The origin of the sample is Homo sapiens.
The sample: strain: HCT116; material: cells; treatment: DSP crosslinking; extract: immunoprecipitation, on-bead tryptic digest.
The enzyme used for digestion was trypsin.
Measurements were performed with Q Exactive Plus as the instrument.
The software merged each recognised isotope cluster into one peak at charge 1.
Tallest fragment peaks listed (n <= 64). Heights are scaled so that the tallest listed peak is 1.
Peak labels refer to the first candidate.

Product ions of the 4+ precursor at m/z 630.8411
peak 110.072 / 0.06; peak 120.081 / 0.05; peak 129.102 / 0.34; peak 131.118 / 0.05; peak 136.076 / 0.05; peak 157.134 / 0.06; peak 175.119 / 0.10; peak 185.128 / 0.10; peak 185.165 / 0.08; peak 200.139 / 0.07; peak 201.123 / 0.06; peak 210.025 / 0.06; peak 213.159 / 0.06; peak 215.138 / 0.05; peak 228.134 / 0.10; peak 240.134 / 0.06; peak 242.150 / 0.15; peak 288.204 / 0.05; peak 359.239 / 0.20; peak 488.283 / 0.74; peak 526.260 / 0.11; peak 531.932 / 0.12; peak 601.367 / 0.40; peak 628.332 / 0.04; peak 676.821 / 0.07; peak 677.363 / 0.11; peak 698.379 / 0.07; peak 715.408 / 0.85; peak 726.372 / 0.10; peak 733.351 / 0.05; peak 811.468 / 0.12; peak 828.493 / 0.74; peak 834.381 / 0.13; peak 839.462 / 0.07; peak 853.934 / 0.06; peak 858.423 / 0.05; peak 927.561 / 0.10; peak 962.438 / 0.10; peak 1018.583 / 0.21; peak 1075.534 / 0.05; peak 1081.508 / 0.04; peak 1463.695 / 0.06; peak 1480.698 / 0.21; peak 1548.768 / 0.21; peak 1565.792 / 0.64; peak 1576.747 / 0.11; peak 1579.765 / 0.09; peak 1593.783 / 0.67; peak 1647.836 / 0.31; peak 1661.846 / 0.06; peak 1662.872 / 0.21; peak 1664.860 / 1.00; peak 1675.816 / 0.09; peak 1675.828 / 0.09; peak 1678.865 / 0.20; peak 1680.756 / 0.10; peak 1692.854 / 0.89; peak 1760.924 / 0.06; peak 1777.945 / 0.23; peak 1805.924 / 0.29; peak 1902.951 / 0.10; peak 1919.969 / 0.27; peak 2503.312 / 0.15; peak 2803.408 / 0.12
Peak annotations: 175.119 (y1), 288.204 (y2), 359.239 (y3), 488.283 (y4), 601.367 (y5), 715.408 (y6), 828.493 (y7), 927.561 (y8), 628.332 (b5), 676.821 (b11^2), 1480.698 (b12), 1593.783 (b13), 531.932 (b13^3), 1692.854 (b14), 1805.924 (b15), 1919.969 (b16), 698.379 (y6-17), 811.468 (y7-17), 240.134 (b2-17), 120.081 (b2-18^2), 1576.747 (b13-17), 1675.828 (b14-17), 1902.951 (b16-17), 1565.792 (a13), 1664.860 (a14), 1777.945 (a15), 157.134 (int AL-28), 185.128 (int AL), 185.165 (int LV-28), 200.139 (int LN-28), 213.159 (int LV), 228.134 (int LN), 242.150 (int QL), 110.072 (immonium H)
Rank 1: KQLEETQHDKDQLVLNIEALR
Reliability: very strong
Next best: none found
PTMs: none
Theoretical neutral mass: 2519.3344 Da
Share of listed intensity explained: 73%
Backbone bonds with an ion: 11 of 20
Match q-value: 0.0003
Source protein: Liprin-alpha-1 (PPFIA1, Q13136)
Position in protein: 488-508
Precursor neutral mass: 2519.335 Da